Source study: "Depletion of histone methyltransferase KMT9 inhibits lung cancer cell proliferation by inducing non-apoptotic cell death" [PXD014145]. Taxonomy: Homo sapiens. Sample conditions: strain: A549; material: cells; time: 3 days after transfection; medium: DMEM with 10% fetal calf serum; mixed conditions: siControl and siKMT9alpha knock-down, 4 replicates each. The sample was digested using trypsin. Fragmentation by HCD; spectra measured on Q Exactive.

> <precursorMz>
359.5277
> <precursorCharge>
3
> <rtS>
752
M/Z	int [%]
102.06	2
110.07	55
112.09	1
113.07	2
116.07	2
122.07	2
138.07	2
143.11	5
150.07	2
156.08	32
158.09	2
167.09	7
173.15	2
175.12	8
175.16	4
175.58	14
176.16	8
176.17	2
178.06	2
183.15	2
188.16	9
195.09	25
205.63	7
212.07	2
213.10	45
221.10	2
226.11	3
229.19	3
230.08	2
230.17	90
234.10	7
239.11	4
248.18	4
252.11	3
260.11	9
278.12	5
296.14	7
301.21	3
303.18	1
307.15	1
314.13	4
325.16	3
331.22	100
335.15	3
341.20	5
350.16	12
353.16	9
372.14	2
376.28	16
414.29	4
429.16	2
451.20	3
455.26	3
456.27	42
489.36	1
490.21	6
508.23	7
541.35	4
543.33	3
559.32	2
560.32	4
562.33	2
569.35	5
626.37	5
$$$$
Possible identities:
1) (tmt)-EPLGTHGH (confidence 99%)
PTMs: a TMT 6/10/11-plex tag on the N-terminus; Molecular formula: C44[13C]4H74N13[15N]O14; Theoretical neutral mass: 1075.5613 Da; Share of listed intensity explained: 75%; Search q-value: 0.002; Observed mass: 1075.561 Da
Annotation: 156.08 y1, 213.10 y2, 350.16 y3, 175.58 y3++, 451.20 y4, 226.11 y4++, 508.23 y5, 456.27 b2, 569.35 b3, 626.37 b4, 138.07 y1-H2O, 195.09 y2-H2O, 490.21 y5-H2O, 331.22 a1, 541.35 a3, 221.10 int TH-H2O, 239.11 int TH, 278.12 int GTH-H2O, 296.14 int GTH, 353.16 int GTHG, 102.06 imm E, 110.07 imm H, 230.17 tag ion